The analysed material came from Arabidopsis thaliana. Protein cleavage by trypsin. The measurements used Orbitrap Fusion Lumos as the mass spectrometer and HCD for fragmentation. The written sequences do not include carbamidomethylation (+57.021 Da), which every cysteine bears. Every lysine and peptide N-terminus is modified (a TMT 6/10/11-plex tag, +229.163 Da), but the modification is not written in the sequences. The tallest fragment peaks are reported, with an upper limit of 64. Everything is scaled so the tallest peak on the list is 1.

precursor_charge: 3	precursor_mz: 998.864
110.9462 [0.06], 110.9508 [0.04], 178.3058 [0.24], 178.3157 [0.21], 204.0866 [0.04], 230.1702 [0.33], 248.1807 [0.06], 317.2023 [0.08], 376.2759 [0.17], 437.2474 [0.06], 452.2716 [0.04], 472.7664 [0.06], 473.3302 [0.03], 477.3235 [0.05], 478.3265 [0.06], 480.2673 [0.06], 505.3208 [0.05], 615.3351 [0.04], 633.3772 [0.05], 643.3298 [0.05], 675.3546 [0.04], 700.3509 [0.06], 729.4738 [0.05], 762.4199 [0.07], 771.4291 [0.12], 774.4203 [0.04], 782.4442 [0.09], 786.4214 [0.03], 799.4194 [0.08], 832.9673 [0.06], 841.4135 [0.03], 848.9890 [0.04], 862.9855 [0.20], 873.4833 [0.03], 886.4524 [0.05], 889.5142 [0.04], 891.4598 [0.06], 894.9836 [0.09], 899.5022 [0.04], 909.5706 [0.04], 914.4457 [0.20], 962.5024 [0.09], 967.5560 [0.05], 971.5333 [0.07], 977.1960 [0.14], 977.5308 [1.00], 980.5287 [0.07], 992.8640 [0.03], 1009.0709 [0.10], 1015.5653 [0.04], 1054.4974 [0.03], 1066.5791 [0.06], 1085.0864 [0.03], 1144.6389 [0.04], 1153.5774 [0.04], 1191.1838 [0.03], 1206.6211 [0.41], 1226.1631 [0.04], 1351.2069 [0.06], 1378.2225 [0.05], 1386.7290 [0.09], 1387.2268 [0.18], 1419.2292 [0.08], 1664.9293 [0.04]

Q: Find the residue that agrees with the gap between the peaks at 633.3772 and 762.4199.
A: A difference of 129.0427 is observed; it matches glutamate (E), residue mass 129.0426.

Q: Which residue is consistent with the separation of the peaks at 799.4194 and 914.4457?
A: The peaks are 115.0263 apart, matching aspartate (D) with residue mass 115.0269.

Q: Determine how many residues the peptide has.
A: 20 amino acid residues.

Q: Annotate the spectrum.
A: y1 +K (376.2759) | y2 +E (505.3208) | y3 +Q (633.3772) | y4 +E (762.4199) | y5 +E (891.4598) | y6 +A (962.5024) | y8 +PF (1206.6211) | y9^2 +K (782.4442) | y10 +T (1664.9293) | y10^2 (832.9673) | y11^2 +L (889.5142) | y13^2 +GV (967.5560) | b1 +S (317.2023) | b2 +Y (480.2673) | b3 +Y (643.3298) | b4 +G (700.3509) | b5 +V (799.4194) | b6 +D (914.4457) | b12^2 (894.9836) | b9-CH4SO (1153.5774) | a2 (452.2716) | a3 (615.3351) | a5 (771.4291) | a6 (886.4524) | parent-CH4SO^3 (977.5308) | parent-H2O^3 (992.8640) | whole tag (230.1702)

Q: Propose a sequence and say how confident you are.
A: SYYGVDM[Oxidation]GVLTKPFAEEQEK
Confidence in the match: 0.99

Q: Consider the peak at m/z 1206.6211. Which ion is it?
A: The peak at m/z 1206.6211 is assigned to y8, which represents the last 8 residues (PFAEEQEK), charge 1+.